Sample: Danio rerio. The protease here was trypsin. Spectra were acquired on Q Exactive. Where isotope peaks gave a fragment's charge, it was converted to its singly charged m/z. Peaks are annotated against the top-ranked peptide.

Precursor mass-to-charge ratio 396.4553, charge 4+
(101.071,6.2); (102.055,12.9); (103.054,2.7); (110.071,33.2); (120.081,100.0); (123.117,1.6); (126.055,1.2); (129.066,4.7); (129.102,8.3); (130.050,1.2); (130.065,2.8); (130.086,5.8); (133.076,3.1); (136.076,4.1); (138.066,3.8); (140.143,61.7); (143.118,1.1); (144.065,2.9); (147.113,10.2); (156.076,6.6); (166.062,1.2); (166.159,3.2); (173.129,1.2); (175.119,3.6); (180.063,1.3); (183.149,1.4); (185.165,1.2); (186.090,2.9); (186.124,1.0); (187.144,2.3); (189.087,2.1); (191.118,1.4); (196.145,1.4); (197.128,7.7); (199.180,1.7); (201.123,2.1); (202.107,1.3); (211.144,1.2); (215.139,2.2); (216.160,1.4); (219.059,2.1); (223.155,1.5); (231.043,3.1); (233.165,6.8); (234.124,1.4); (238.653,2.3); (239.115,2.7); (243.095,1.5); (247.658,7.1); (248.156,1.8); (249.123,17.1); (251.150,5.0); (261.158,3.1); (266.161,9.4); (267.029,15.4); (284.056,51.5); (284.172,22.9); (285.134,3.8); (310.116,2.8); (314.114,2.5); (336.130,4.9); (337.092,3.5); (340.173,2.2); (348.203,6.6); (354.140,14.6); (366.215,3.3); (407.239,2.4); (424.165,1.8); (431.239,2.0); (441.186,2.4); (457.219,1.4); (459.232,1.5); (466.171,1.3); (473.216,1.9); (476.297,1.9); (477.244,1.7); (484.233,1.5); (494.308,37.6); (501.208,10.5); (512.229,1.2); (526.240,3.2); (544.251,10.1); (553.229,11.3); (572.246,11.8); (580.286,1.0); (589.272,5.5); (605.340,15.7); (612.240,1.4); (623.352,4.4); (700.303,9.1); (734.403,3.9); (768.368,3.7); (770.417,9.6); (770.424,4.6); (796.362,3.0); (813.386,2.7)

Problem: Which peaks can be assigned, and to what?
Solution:
- y1+ +K, 147.113
- y2+ +H, 284.172
- y4+ +PL, 494.308
- y4++, 247.658
- y5+ +E, 623.352
- y6+ +F, 770.417
- b3+ +DTH, 354.140
- b4+ +F, 501.208
- b5+ +A, 572.246
- b6+ +Q, 700.303
- b7+ +I, 813.386
- y1-H2O+, 129.102
- y1-NH3+, 130.086
- y2-H2O+, 266.161
- y4-H2O+, 476.297
- y5-H2O+, 605.340
- b3-H2O+, 336.130
- b7-NH3+, 796.362
- a2+, 189.087
- a4+, 473.216
- a5+, 544.251
- PL-CO internal, 183.149
- PL internal, 211.144
- LH-CO internal, 223.155
- IF-CO internal, 233.165
- TH internal, 239.115
- LH internal, 251.150
- IF internal, 261.158
- HF internal, 285.134
- PLH internal, 348.203
- THFA internal, 457.219
- EPLH internal, 477.244
- HFAQ internal, 484.233
- immonium Q, 101.071
- immonium E, 102.055
- immonium H, 110.071
- immonium F, 120.081

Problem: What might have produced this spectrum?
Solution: DTHFAQIFEPLHK
P(correct): 99%

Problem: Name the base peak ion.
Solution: What appears at m/z 120.081 is immonium F, namely the immonium ion of phenylalanine.

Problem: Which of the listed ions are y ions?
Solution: y1, y2, y4, y5 and y6.